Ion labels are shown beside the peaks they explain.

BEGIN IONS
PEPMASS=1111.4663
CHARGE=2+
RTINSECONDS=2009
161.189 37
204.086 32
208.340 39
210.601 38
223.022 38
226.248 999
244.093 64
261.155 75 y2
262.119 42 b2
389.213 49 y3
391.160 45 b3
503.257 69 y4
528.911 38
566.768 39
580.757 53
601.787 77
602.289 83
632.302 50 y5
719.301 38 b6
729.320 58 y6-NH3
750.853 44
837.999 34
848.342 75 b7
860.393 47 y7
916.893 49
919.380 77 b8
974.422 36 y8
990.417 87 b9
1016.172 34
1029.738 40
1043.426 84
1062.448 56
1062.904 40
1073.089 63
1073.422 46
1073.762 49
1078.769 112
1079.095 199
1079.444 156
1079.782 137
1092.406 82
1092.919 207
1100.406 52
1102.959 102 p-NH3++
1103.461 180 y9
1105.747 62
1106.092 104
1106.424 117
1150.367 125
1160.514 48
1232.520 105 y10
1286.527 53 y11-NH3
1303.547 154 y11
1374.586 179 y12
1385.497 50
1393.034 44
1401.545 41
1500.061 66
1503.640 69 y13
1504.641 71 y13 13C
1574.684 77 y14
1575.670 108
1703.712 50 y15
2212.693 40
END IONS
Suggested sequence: FNEQEAEAAEENNNENQNK (prob. 0.99)
Mods: none
Elemental formula: C88H132N28O40
Precursor error: +1.1 ppm
Explained intensity: 32%
Bonds covered: 15 of 18
Precursor neutral mass: 2220.918 Da
Stretches of unproven order: F1-N2, N18-K19

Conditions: Taxonomy: Arabidopsis thaliana. Sample details: strain: Col-0; genotype: wild type; material: root; treatment: abscisic acid (ABA); dose: 50 µM; time: 0 min; extract: phosphopeptide enrichment (HAMMOC). The protein sample was treated with trypsin for digestion. How were the spectra acquired? On Q Exactive, using HCD.